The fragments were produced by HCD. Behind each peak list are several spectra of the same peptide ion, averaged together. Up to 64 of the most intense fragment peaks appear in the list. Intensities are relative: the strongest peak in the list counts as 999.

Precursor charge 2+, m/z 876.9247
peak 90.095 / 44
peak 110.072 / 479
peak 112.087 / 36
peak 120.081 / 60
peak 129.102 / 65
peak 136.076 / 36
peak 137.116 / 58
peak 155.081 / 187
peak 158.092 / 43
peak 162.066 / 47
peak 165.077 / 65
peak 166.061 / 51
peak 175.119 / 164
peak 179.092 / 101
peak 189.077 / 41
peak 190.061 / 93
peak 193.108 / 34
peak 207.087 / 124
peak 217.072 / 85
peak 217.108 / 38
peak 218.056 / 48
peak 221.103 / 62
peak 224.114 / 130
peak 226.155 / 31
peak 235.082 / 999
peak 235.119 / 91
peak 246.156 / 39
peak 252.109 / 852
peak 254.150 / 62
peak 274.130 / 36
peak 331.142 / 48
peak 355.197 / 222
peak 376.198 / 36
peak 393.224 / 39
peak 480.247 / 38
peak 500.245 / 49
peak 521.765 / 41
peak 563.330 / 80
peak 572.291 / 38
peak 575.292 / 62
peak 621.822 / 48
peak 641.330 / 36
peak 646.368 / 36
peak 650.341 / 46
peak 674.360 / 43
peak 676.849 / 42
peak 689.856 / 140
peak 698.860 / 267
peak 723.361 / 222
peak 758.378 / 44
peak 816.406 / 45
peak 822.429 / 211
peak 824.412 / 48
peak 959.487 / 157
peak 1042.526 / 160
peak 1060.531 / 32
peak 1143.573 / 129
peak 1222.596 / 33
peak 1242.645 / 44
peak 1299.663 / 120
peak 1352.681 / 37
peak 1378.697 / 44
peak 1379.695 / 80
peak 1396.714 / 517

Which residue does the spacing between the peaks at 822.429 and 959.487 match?
gap=137.058; residue=histidine (H); residue mass=137.059

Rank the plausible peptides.
NHPGVM(+57.02)THVC(+57.02)GLFAR 0.99

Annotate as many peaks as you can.
  235.08 b2-NH3
  252.11 b2
  110.07 imm. H
  723.36 y6
  822.43 y7
  155.08 internal-PG
  175.12 y1
  1042.53 y9-H2O
  959.49 y8
  224.11 a2
  190.06 internal-C(+57.02)G-CO
  235.12 internal-HP
  563.33 y5
  254.15 internal-PGV
  120.08 imm. F
  331.14 internal-C(+57.02)GL
  218.06 internal-C(+57.02)G
  158.09 y1-NH3
  521.77 y9-H2O++
  246.16 y2
  393.22 y3
  480.25 y8++
  112.09 imm. R-NH3
  376.20 y3-NH3
  1060.53 y9

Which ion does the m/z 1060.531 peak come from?
The annotation at m/z 1060.531 is y9, which stands for the last 9 residues (THVCGLFAR), charge 1+.

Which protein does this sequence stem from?
Acetolactate synthase isozyme 1 small subunit (ilvN, P0ADF8), residues 17 to 31.

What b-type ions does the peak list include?
b2.

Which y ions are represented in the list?
y1, y2, y3, y5, y6, y7, y8 and y9.